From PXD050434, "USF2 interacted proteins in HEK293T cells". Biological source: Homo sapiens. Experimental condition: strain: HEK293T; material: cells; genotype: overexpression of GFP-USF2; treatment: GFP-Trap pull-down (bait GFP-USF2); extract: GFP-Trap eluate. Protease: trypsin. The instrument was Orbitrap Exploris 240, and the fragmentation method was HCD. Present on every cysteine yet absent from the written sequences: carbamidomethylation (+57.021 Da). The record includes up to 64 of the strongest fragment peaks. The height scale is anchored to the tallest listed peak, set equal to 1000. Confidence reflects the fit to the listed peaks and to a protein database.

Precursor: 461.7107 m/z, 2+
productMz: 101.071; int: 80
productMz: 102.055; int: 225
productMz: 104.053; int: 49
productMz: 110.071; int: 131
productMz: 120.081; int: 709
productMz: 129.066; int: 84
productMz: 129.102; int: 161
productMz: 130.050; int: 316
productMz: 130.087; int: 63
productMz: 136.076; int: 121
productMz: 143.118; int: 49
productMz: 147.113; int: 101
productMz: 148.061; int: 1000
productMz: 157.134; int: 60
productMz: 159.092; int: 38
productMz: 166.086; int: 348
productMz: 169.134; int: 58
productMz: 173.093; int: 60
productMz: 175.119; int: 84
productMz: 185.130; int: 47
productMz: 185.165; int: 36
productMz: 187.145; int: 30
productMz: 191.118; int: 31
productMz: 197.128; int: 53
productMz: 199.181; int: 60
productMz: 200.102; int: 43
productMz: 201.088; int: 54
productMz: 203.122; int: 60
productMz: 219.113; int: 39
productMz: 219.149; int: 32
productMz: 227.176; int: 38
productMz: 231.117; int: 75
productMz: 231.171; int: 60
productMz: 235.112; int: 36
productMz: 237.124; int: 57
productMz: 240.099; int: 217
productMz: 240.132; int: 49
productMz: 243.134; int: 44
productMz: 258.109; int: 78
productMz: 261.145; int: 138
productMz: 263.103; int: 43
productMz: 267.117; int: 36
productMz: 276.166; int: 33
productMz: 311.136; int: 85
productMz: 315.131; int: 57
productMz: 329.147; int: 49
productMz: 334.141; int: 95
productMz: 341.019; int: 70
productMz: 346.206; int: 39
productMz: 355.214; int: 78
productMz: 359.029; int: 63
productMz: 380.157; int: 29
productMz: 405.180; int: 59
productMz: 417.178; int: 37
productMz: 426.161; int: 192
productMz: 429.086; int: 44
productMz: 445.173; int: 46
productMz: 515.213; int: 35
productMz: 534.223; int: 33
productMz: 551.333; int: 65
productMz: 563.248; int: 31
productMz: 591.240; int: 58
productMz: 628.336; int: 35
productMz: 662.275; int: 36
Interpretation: EQADFALE (prob. 0.50); EQADFAIE (prob. 0.50)
Mass alone cannot separate the I and L versions.
Explained peaks for the first candidate:
productMz: 101.071; int: 80; ion: Imm-Q
productMz: 102.055; int: 225; ion: a1
productMz: 104.053; int: 49; ion: n/a
productMz: 110.071; int: 131; ion: n/a
productMz: 120.081; int: 709; ion: Imm-F
productMz: 129.066; int: 84; ion: n/a
productMz: 129.102; int: 161; ion: n/a
productMz: 130.050; int: 316; ion: y1-18
productMz: 130.087; int: 63; ion: n/a
productMz: 136.076; int: 121; ion: n/a
productMz: 143.118; int: 49; ion: n/a
productMz: 147.113; int: 101; ion: n/a
productMz: 148.061; int: 1000; ion: y1
productMz: 157.134; int: 60; ion: AL-28 internal
productMz: 159.092; int: 38; ion: n/a
productMz: 166.086; int: 348; ion: n/a
productMz: 169.134; int: 58; ion: n/a
productMz: 173.093; int: 60; ion: n/a
productMz: 175.119; int: 84; ion: n/a
productMz: 185.130; int: 47; ion: AL internal
productMz: 185.165; int: 36; ion: n/a
productMz: 187.145; int: 30; ion: n/a
productMz: 191.118; int: 31; ion: FA-28 internal
productMz: 197.128; int: 53; ion: n/a
productMz: 199.181; int: 60; ion: n/a
productMz: 200.102; int: 43; ion: QA internal
productMz: 201.088; int: 54; ion: n/a
productMz: 203.122; int: 60; ion: n/a
productMz: 219.113; int: 39; ion: FA internal
productMz: 219.149; int: 32; ion: n/a
productMz: 227.176; int: 38; ion: n/a
productMz: 231.117; int: 75; ion: n/a
productMz: 231.171; int: 60; ion: n/a
productMz: 235.112; int: 36; ion: n/a
productMz: 237.124; int: 57; ion: n/a
productMz: 240.099; int: 217; ion: b2-18
productMz: 240.132; int: 49; ion: n/a
productMz: 243.134; int: 44; ion: y2-18
productMz: 258.109; int: 78; ion: b2
productMz: 261.145; int: 138; ion: y2
productMz: 263.103; int: 43; ion: DF internal
productMz: 267.117; int: 36; ion: n/a
productMz: 276.166; int: 33; ion: n/a
productMz: 311.136; int: 85; ion: b3-18
productMz: 315.131; int: 57; ion: QAD internal
productMz: 329.147; int: 49; ion: b3
productMz: 334.141; int: 95; ion: ADF internal
productMz: 341.019; int: 70; ion: n/a
productMz: 346.206; int: 39; ion: n/a
productMz: 355.214; int: 78; ion: n/a
productMz: 359.029; int: 63; ion: n/a
productMz: 380.157; int: 29; ion: n/a
productMz: 405.180; int: 59; ion: ADFA internal
productMz: 417.178; int: 37; ion: n/a
productMz: 426.161; int: 192; ion: b4-18
productMz: 429.086; int: 44; ion: n/a
productMz: 445.173; int: 46; ion: n/a
productMz: 515.213; int: 35; ion: n/a
productMz: 534.223; int: 33; ion: n/a
productMz: 551.333; int: 65; ion: n/a
productMz: 563.248; int: 31; ion: a5
productMz: 591.240; int: 58; ion: b5
productMz: 628.336; int: 35; ion: n/a
productMz: 662.275; int: 36; ion: b6